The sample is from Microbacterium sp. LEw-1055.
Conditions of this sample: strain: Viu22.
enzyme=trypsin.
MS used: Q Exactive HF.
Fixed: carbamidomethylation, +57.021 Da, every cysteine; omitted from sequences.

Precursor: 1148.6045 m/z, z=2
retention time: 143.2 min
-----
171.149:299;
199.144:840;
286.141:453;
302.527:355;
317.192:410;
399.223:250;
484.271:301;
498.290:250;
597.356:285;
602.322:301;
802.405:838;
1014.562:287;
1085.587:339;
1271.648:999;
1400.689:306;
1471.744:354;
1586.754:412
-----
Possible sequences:
* VVIGDLLDAEGEALVAELGDAAR	almost certain
Elemental formula: C99H166N26O36 | Mass error: -0.6 ppm | Matched intensity: 85% | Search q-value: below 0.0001 | Measured neutral mass: 2295.194 Da
Matched peaks:
-----
171.149:299 = a2;
199.144:840 = b2;
286.141:453 = ?;
302.527:355 = ?;
317.192:410 = y3;
399.223:250 = internal-IGDL;
484.271:301 = b5;
498.290:250 = ?;
597.356:285 = b6;
602.322:301 = y6;
802.405:838 = y8;
1014.562:287 = y10;
1085.587:339 = y11;
1271.648:999 = y13;
1400.689:306 = y14;
1471.744:354 = y15;
1586.754:412 = y16
-----